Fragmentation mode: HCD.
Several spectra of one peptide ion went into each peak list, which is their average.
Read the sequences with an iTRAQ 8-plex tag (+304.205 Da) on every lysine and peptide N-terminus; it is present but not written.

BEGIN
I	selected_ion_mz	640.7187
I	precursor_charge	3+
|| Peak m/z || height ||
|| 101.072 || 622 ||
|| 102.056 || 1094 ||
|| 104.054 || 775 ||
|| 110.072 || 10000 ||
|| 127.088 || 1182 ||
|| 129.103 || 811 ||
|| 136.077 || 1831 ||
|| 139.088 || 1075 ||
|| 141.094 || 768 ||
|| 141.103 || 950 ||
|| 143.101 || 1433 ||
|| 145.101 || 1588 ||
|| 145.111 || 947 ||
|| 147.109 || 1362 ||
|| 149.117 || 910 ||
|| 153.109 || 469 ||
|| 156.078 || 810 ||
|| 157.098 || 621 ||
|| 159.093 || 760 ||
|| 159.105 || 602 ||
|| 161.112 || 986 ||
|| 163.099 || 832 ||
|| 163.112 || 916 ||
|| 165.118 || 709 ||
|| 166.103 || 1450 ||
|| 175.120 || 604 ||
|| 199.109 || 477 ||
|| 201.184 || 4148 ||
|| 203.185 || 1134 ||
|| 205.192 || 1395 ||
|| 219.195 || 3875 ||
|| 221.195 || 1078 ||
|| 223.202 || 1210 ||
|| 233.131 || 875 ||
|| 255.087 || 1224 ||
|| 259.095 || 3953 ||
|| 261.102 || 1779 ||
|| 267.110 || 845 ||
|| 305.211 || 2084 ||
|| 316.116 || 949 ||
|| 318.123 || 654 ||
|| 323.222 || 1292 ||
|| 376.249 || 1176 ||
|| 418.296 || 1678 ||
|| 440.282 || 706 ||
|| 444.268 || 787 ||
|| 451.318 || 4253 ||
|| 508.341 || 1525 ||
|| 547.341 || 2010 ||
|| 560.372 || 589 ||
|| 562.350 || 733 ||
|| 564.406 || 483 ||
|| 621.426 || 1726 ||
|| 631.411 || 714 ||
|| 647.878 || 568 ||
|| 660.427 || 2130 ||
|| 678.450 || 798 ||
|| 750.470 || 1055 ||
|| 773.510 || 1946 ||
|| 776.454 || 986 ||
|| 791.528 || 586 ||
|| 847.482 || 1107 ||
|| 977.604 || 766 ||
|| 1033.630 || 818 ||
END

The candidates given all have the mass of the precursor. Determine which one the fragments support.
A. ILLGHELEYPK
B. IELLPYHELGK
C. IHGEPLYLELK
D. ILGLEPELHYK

The answer is IELLPYHELGK, option B. Tally of matched b and y ions: 2 for A, 10 for B, 3 for C and 2 for D.

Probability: 99%
Labelled peaks: 102.056 = imm(E) | 110.072 = imm(H) | 136.077 = imm(Y) | 305.211 = cleaved tag | 418.296 = b1 | 444.268 = y5++ | 451.318 = y1 | 508.341 = y2 | 547.341 = b2 | 621.426 = y3 | 660.427 = b3 | 750.470 = y4 | 773.510 = b4 | 1033.630 = b6